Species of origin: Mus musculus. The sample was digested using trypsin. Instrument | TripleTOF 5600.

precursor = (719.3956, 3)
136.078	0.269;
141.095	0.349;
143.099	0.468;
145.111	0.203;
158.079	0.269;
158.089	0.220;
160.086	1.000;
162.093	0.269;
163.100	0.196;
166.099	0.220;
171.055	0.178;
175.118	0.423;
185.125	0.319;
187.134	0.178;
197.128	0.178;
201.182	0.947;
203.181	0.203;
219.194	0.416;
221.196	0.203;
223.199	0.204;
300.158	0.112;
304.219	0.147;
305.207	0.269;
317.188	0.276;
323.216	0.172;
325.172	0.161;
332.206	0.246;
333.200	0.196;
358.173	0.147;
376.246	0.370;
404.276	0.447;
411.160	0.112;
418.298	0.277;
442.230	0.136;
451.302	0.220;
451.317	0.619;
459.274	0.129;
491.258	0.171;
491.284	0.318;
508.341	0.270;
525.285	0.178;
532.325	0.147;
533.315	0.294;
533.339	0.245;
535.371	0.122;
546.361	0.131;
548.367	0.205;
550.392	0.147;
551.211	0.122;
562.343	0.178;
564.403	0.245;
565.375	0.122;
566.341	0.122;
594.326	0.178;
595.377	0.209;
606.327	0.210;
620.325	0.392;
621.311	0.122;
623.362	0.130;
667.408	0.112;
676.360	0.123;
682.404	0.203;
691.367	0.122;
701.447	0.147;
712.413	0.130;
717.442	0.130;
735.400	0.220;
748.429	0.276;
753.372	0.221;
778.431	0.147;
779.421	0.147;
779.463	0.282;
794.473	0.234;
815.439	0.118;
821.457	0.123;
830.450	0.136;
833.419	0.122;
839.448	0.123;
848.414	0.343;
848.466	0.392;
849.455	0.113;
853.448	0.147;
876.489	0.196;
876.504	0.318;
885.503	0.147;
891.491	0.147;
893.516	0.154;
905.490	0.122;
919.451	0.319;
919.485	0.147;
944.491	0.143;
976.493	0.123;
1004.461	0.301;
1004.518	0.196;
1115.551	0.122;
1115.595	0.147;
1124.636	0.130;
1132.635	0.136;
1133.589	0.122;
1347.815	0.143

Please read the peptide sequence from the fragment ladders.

Converting the precursor at m/z 719.3956 (3+) to neutral mass gives 2155.165 Da.

y ladder, starting at 19.018 for water plus a proton, read from the C-terminus:
y1 451.317: +432.299 = K(+304.21)
y2 508.341: +57.024 = G
y3 595.377: +87.036 = S
y4 682.404: +87.027 = S
y5 779.463: +97.059 = P
y6 876.504: +97.041 = P
y8 1124.636: +248.132 = a gap (could be F + T, in either order)
Between the last y ion and the whole peptide (MH+): 1031.54 = an open gap

Start at 1.007 (a proton) and follow the b series from the N-terminus:
b1 376.246: +375.239 = A with the terminal +304.21
b2 491.284: +115.038 = D
b3 620.325: +129.041 = E
b ion 1133.589: +513.264 = an open gap

Joining the ladders at b 620.325 and y 1124.636: 412.22 = an open gap
Joining the ladders at b 1133.589 and y 1124.636: 101.05 = T
Joining the ladders at b 1133.589 and y 876.504: 147.09 = F

From these steps alone: [iTRAQ8plex]-ADE[412.22 Da]TFPPSSGK[iTRAQ8plex].

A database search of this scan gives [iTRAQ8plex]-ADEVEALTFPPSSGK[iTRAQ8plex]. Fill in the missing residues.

Gap 412.22 -> VEAL (412.232)
Peptide mass: 2155.162 Da (calculated).

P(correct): 99%
Annotation: {"451.317": "y1", "620.325": "b3", "376.246": "b1", "848.414": "b5", "919.451": "b6", "491.284": "b2", "876.504": "y6", "779.463": "y5", "508.341": "y2", "595.377": "y3", "682.404": "y4", "1115.595": "b8-H2O", "1124.636": "y8", "1133.589": "b8"}